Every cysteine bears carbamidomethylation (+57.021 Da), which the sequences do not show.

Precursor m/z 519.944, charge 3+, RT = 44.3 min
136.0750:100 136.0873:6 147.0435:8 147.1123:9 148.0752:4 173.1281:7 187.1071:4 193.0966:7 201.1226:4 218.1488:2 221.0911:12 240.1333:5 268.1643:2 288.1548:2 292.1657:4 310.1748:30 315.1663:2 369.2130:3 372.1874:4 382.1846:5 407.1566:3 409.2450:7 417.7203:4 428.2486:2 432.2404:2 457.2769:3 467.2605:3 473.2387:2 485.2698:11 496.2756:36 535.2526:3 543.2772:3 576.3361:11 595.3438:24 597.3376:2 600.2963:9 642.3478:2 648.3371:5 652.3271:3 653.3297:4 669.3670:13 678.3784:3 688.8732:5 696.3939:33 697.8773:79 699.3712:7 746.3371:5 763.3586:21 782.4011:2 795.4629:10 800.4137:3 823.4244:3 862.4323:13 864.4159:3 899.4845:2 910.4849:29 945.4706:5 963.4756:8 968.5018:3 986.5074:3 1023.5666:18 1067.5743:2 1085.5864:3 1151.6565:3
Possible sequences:
  YGGEKIDVTVSVYK [99%]
Modifications: none
Chemical formula: C71H112N16O23
Calculated monoisotopic mass: 1556.8086 Da
Cleavages seen: 12 of 13
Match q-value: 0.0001
From protein: Myomesin 2 (Myom2, Q14BI5)
Neutral mass: 1556.810 Da
Stretches of unproven order: G3-E4
Fragment matches: 147.1123 = y1 | 310.1748 = y2 | 409.2450 = y3 | 496.2756 = y4 | 595.3438 = y5 | 696.3939 = y6 | 795.4629 = y7 | 910.4849 = y8 | 1023.5666 = y9 | 1151.6565 = y10 | 576.3361 = y10 2+ | 669.3670 = y12 2+ | 697.8773 = y13 2+ | 221.0911 = b2 | 407.1566 = b4 | 535.2526 = b5 | 648.3371 = b6 | 763.3586 = b7 | 382.1846 = b7 2+ | 862.4323 = b8 | 963.4756 = b9 | 292.1657 = y2-H2O | 678.3784 = y6-H2O | 688.8732 = y13-H2O 2+ | 746.3371 = b7-NH3 | 945.4706 = b9-H2O | 473.2387 = b9-H2O 2+ | 193.0966 = a2 | 173.1281 = int(VT-CO) | 187.1071 = int(VS) | 201.1226 = int(VT) | 288.1548 = int(TVS) | 315.1663 = int(GEK) | 372.1874 = int(GGEK) | 428.2486 = int(GEKI) | 136.0750 = Imm-Y

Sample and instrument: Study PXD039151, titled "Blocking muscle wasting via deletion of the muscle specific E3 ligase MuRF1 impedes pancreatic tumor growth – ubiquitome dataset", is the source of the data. Organism: Mus musculus. Conditions of this sample: material: tibialis anterior muscle (pooled); extract: diGly (K-ε-GG) ubiquitin remnant peptide enrichment. The proteins underwent trypsin digestion. MS2 spectra: HCD, acquired on Orbitrap Fusion Lumos.